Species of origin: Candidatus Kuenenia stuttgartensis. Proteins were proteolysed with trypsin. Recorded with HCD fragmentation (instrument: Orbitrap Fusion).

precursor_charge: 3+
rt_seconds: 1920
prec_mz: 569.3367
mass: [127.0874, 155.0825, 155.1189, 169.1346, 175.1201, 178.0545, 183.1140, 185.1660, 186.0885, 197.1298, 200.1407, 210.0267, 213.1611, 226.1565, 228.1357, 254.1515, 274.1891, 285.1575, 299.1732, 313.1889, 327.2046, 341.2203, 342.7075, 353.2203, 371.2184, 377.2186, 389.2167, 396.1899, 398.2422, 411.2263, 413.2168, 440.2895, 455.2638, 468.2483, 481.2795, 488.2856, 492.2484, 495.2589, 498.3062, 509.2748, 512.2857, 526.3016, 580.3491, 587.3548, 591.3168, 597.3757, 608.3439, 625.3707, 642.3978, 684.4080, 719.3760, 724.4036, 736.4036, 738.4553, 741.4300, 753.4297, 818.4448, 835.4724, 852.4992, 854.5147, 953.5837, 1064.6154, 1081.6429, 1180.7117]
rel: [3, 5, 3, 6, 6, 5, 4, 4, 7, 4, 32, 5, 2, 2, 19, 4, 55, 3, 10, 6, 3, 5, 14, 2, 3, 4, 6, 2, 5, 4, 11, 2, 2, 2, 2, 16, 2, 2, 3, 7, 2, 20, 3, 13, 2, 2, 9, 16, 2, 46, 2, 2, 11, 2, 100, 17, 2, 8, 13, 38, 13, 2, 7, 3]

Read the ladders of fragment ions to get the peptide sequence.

The precursor sits at m/z 569.3367 with charge 3+, so the neutral mass is 1704.988 Da.

Reading the y ions from the C-terminus, with water plus a proton (19.018) as the start:
y1 175.1201: +156.1023 = R
y2 274.1891: +99.0690 = V
y3 389.2167: +115.0276 = D
y4 488.2856: +99.0689 = V
y5 587.3548: +99.0692 = V
y6 684.4080: +97.0532 = P
y7 741.4300: +57.0220 = G
y8 854.5147: +113.0847 = L/I
y9 953.5837: +99.0690 = V
y10 1081.6429: +128.0592 = Q
y11 1180.7117: +99.0688 = V
Last y -> MH+ (whole peptide): 525.28 = a stretch that the mass alone does not identify

From the N-terminus, the b series, with one proton (1.007) as its origin:
b2 228.1357: +227.1284 = possibly A + R, or L/I + N, or Q + V (order not shown)
b3 285.1575: +57.0218 = G
b4 413.2168: +128.0593 = Q
b5 526.3016: +113.0848 = L/I
b6 625.3707: +99.0691 = V
b7 753.4297: +128.0590 = Q
b8 852.4992: +99.0695 = V

These steps get as far as <227.1284>GQLVQVLGPVVDVR, leaving the gaps open. L = Leu or Ile.

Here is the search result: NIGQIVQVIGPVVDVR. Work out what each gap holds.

The gap of 227.1284 is NI, calculated 227.127.
Whole peptide: calculated 1704.989 Da, measured 1704.988.

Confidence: firm
Assignments: 175.1201: y1 | 274.1891: y2 | 389.2167: y3 | 488.2856: y4 | 587.3548: y5 | 684.4080: y6 | 342.7075: y6^2+ | 741.4300: y7 | 371.2184: y7^2+ | 854.5147: y8 | 953.5837: y9 | 1081.6429: y10 | 1180.7117: y11 | 228.1357: b2 | 285.1575: b3 | 413.2168: b4 | 526.3016: b5 | 625.3707: b6 | 753.4297: b7 | 852.4992: b8 | 724.4036: y7-NH3 | 1064.6154: y10-NH3 | 396.1899: b4-NH3 | 509.2748: b5-NH3 | 608.3439: b6-NH3 | 736.4036: b7-NH3 | 835.4724: b8-NH3 | 200.1407: a2 | 498.3062: a5 | 597.3757: a6 | 127.0874: internal GP-CO | 155.0825: internal GP | 169.1346: internal PV-CO | 185.1660: internal IV-CO | 186.0885: internal GQ | 197.1298: internal PV | 213.1611: internal IV | 254.1515: internal GPV | 299.1732: internal IGQ | 327.2046: internal VQV | 341.2203: internal QIV | 353.2203: internal GPVV | 398.2422: internal GQIV | 411.2263: internal PVVD | 440.2895: internal IVQV